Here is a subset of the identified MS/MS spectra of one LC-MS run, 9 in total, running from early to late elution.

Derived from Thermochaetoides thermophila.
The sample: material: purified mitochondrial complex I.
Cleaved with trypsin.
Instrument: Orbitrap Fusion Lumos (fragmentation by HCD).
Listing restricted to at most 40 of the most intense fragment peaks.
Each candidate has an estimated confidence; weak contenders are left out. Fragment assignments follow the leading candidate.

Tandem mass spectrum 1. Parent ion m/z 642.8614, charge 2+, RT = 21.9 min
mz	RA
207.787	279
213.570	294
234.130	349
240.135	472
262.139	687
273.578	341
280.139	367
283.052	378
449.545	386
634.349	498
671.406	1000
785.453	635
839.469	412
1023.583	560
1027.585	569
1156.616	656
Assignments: 262.14 [y2], 671.41 [y6], 785.45 [y7], 1027.59 [y9], 1156.62 [y10], 839.47 [b7], 1023.58 [b9], 240.14 [b2-H2O], 634.35 [precursor-NH3^2]
Call: KELENPKALDK (prob. 99%)
Modifications: none
Share of listed intensity explained: 70%
Bond coverage: 6 of 10
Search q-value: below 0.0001
Protein's organism: Chaetomium thermophilum

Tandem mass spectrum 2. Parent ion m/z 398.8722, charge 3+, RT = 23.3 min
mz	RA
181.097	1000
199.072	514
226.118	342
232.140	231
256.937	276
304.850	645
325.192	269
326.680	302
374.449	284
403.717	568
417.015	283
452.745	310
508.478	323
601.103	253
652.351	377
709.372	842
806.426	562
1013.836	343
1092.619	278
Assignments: 232.14 [y2], 652.35 [y6], 326.68 [y6^2], 709.37 [y7], 806.43 [y8], 403.72 [y8^2]
Call: YQPPGPSVHGR (prob. 90%)
Modifications: none
Share of listed intensity explained: 36%
Bond coverage: 4 of 10
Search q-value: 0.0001
Protein's organism: Chaetomium thermophilum

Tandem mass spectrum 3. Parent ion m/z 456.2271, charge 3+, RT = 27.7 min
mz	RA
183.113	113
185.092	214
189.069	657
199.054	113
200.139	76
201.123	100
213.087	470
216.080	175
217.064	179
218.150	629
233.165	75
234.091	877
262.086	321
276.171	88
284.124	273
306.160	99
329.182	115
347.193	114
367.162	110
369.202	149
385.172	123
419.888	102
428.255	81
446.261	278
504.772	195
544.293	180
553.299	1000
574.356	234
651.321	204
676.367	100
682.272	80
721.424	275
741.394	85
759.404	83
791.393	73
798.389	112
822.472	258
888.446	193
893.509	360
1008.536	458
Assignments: 218.15 [y2], 347.19 [y3], 446.26 [y4], 574.36 [y5], 721.42 [y6], 822.47 [y7], 893.51 [y8], 1008.54 [y9], 504.77 [y9^2], 553.30 [y10^2], 369.20 [y10^3], 262.09 [b2], 200.14 [y2-H2O], 201.12 [y2-NH3], 329.18 [y3-H2O], 428.26 [y4-H2O], 544.29 [y10-H2O^2], 234.09 [a2], 185.09 [internal PD-CO], 213.09 [internal PD], 276.17 [internal FK], 284.12 [internal PDA], 385.17 [internal TPDA]
Call: C[Carbamidomethyl]TPDATFKVEAK (prob. 99%)
Modifications: carbamidomethylation on C1
Share of listed intensity explained: 73%
Bond coverage: 9 of 11
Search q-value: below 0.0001
Protein's organism: Chaetomium thermophilum

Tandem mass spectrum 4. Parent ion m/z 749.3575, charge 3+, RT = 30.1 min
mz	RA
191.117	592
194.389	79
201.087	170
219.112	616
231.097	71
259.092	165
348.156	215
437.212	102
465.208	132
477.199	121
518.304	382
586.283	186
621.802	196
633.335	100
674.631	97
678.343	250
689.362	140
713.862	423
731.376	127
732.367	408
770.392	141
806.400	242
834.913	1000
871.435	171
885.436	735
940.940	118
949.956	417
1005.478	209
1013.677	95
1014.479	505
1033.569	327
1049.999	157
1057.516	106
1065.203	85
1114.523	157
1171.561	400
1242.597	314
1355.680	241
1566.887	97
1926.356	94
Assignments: 518.30 [y4], 633.34 [y5], 770.39 [y6], 871.44 [y7], 1057.52 [y8], 1171.56 [y10], 586.28 [y10^2], 1242.60 [y11], 621.80 [y11^2], 1355.68 [y12], 678.34 [y12^2], 713.86 [y13^2], 806.40 [y15^2], 834.91 [y16^2], 885.44 [y17^2], 949.96 [y18^2], 1014.48 [y19^2], 1050.00 [y20^2], 219.11 [b2], 348.16 [b3], 477.20 [b4], 1005.48 [y19-H2O^2], 191.12 [a2], 201.09 [internal AE], 231.10 [internal ET], 259.09 [internal EE]
Call: FAEETGGQALAGGWTHDSRQK (prob. 99%)
Modifications: none
Share of listed intensity explained: 80%
Bond coverage: 15 of 20
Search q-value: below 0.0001
Protein's organism: Chaetomium thermophilum

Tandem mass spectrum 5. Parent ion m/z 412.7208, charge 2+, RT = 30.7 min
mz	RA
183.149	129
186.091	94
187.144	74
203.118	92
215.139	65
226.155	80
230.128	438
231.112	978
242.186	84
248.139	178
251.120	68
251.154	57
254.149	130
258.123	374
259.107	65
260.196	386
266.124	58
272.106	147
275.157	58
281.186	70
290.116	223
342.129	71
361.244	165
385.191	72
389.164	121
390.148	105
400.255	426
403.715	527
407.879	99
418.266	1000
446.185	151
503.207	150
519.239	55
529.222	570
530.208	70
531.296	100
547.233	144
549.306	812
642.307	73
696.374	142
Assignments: 260.20 [y2], 361.24 [y3], 418.27 [y4], 549.31 [y5], 275.16 [y5^2], 696.37 [y6], 242.19 [y2-H2O], 400.26 [y4-H2O], 531.30 [y5-H2O], 258.12 [b2-H2O], 259.11 [b2-NH3], 389.16 [b3-H2O], 390.15 [b3-NH3], 446.19 [b4-H2O], 547.23 [b5-H2O], 248.14 [a2], 403.72 [precursor-H2O^2], 187.14 [internal TL-CO], 215.14 [internal TL], 272.11 [internal MGT-H2O], 290.12 [internal MGT]
Call: QFMGTLK (prob. 99%)
Modifications: none
Share of listed intensity explained: 61%
Bond coverage: 5 of 6
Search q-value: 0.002
Protein's organism: Chaetomium thermophilum

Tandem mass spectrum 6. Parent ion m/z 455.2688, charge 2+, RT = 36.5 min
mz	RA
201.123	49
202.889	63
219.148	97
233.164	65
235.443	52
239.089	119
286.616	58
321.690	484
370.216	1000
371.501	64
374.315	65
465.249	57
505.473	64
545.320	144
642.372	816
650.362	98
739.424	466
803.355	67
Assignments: 545.32 [y4], 642.37 [y5], 321.69 [y5^2], 739.42 [y6], 370.22 [y6^2]
Call: AVPPAWLR (prob. 90%)
Modifications: none
Share of listed intensity explained: 76%
Bond coverage: 3 of 7
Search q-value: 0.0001
Protein's organism: Chaetomium thermophilum

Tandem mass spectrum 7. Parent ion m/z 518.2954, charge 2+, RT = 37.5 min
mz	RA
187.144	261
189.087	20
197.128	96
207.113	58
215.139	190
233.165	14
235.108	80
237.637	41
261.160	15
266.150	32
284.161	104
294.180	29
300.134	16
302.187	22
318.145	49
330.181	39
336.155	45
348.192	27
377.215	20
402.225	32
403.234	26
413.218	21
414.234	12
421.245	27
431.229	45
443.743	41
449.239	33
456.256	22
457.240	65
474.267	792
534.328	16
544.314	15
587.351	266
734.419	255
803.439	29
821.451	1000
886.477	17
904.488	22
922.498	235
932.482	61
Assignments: 377.22 [y3], 474.27 [y4], 237.64 [y4^2], 587.35 [y5], 294.18 [y5^2], 734.42 [y6], 821.45 [y7], 922.50 [y8], 215.14 [b2], 449.24 [b4], 456.26 [y4-H2O], 457.24 [y4-NH3], 803.44 [y7-H2O], 402.23 [y7-H2O^2], 904.49 [y8-H2O], 197.13 [b2-H2O], 284.16 [b3-H2O], 431.23 [b4-H2O], 544.31 [b5-H2O], 187.14 [a2], 421.25 [a4], 189.09 [internal TS], 207.11 [internal SF-CO], 233.17 [internal FL-CO], 235.11 [internal SF], 261.16 [internal FL], 318.15 [internal TSF-H2O], 330.18 [internal SFL-H2O], 336.16 [internal TSF], 348.19 [internal SFL]
Call: LTSFLPTTR (prob. 99%)
Modifications: none
Share of listed intensity explained: 94%
Bond coverage: 6 of 8
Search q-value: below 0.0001
Protein's organism: Chaetomium thermophilum

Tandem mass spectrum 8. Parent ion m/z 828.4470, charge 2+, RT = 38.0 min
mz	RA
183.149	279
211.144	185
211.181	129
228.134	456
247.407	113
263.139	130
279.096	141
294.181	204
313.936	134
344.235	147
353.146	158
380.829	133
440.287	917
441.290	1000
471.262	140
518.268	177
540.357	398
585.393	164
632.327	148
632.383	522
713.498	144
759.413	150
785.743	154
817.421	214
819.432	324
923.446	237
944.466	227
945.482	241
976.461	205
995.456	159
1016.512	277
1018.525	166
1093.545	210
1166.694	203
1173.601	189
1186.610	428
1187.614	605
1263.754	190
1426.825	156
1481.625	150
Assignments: 518.27 [y4], 759.41 [y6], 1173.60 [y10], 228.13 [b2], 819.43 [precursor-H2O^2]
Call: INLAATNAQLQWQGK (prob. 90%)
Modifications: none
Share of listed intensity explained: 13%
Bond coverage: 4 of 14
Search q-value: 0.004
Protein's organism: Chaetomium thermophilum

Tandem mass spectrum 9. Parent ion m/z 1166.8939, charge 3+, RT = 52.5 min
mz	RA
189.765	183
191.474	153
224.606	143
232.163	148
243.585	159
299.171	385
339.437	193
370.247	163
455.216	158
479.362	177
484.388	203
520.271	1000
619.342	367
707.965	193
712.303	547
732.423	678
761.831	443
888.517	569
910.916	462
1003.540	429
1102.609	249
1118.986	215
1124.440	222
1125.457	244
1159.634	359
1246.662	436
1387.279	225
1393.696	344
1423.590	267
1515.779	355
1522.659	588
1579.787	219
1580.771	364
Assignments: 520.27 [y5], 619.34 [y6], 732.42 [y7], 888.52 [y9], 1003.54 [y10], 1102.61 [y11], 1159.63 [y12], 1246.66 [y13], 1393.70 [y14], 1579.79 [y15], 1124.44 [b10], 1423.59 [b13], 712.30 [b13^2], 1522.66 [b14], 761.83 [b14^2], 910.92 [b17^2], 1515.78 [y15-CH4SO], 299.17 [internal VQA]
Call: VSPDEDHDTQIEGVVQAVWM[Oxidation]SGVDGVIVGNTTK (prob. 90%)
Modifications: oxidation on M20
Share of listed intensity explained: 73%
Bond coverage: 14 of 32
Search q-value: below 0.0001
Protein's organism: Chaetomium thermophilum